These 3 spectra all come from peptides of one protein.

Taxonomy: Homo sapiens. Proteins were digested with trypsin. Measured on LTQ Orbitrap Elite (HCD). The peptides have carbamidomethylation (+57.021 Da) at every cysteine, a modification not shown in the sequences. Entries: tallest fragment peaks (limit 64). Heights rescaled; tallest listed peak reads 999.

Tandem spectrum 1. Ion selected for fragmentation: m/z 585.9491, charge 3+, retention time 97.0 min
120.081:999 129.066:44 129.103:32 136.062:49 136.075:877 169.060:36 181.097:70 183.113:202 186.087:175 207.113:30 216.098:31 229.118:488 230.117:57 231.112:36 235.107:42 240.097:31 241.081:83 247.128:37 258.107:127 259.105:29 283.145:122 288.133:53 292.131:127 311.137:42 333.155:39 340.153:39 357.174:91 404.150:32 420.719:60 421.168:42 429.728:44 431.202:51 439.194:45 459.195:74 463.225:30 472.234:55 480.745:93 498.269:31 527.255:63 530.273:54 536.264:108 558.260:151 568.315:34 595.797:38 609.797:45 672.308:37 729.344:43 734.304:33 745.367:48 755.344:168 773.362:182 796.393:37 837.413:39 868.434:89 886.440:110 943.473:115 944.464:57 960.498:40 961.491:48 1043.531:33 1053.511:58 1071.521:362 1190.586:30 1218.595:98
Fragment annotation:
y2: 247.128
b2: 235.107
b4: 459.195
b7: 672.308
b8: 773.362
b9: 886.440
b10^2: 472.234
b11: 1071.521
b11^2: 536.264
b12: 1218.595
b12^2: 609.797
y2-H2O: 229.118
y3-H2O: 357.174
b8-H2O: 755.344
b9-H2O: 868.434
b10-H2O^2: 463.225
b11-H2O: 1053.511
b11-H2O^2: 527.255
a2: 207.113
a4: 431.202
a8: 745.367
a11: 1043.531
a12: 1190.586
int. GQ: 186.087
int. GGT: 216.098
int. QE-H2O: 240.097
int. QE: 258.107
int. FY-CO: 283.145
int. YQ: 292.131
int. FY: 311.137
int. GQF: 333.155
int. YQE: 421.168
int. QFY: 439.194
Imm-F: 120.081
Imm-Y: 136.075
Best hit: FSSHVGGTLGQFYQEV (confident)

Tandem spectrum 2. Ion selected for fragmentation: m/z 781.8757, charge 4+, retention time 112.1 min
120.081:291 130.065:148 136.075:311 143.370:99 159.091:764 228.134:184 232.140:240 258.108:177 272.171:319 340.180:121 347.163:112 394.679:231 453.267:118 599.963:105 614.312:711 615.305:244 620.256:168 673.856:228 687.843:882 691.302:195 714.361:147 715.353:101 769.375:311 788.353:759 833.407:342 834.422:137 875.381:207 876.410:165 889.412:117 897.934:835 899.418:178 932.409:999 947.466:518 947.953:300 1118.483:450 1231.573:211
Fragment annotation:
y2: 232.140
y3: 347.163
y6: 620.256
y7: 691.302
y8: 788.353
y8^2: 394.679
y9: 875.381
y10: 932.409
y11: 1118.483
y12: 1231.573
b5: 615.305
b6: 714.361
b12^2: 614.312
b13^2: 687.843
b14^2: 769.375
b15^2: 833.407
b16^2: 897.934
b17^2: 947.466
b16-NH3^2: 889.412
int. QE: 258.108
Imm-F: 120.081
Imm-Y: 136.075
Imm-W: 159.091
Best hit: RFSSHVGGTLGQFYQEVLWGSPAASDDGR (confident)

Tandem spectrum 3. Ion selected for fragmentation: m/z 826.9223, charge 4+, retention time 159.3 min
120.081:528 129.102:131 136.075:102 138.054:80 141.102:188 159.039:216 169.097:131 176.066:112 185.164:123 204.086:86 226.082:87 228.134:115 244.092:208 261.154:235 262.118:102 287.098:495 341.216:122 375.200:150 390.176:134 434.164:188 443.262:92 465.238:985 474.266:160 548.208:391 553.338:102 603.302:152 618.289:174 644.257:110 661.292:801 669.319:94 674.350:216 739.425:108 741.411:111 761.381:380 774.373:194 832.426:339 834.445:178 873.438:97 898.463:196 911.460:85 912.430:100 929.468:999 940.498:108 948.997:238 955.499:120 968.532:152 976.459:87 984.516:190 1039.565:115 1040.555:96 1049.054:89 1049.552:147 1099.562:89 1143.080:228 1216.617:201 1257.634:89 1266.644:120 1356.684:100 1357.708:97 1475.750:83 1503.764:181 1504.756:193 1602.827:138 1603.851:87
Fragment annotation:
y2: 261.154
y4: 474.266
y5: 603.302
y6: 674.350
y7: 761.381
y8: 832.426
y9: 929.468
y9^2: 465.238
y14^2: 741.411
y15^2: 834.445
y16^2: 898.463
y17^2: 948.997
y18^2: 984.516
y19^2: 1049.054
y20^2: 1099.562
y21^2: 1143.080
y22^2: 1216.617
y28^3: 1049.552
b1: 159.039
b2: 287.098
b3: 434.164
b4: 548.208
b5: 661.292
b6: 774.373
b7: 873.438
y1-H2O: 129.102
y9-H2O: 911.460
y9-NH3: 912.430
y17-NH3^2: 940.498
y23-NH3^2: 1257.634
b5-NH3: 644.257
int. PA-CO: 141.102
int. PA: 169.097
int. EN-H2O: 226.082
int. NL: 228.134
int. EN: 244.092
int. FN: 262.118
int. NLI: 341.216
int. FNL: 375.200
int. QFN: 390.176
Imm-F: 120.081
Best hit: (carb)-DQFNLIVFSTEATQWRPSLVPASAENVNK (probable)

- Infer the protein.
  Inter-alpha-trypsin inhibitor heavy chain H4 (ITIH4, Q14624).

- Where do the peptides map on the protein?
  DQFNLIVFSTEATQWRPSLVPASAENVNK (308-336), RFSSHVGGTLGQFYQEVLWGSPAASDDGR (866-894), FSSHVGGTLGQFYQEV (867-882).

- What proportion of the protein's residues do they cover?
  Sequence coverage is 6% (58 of 930 residues).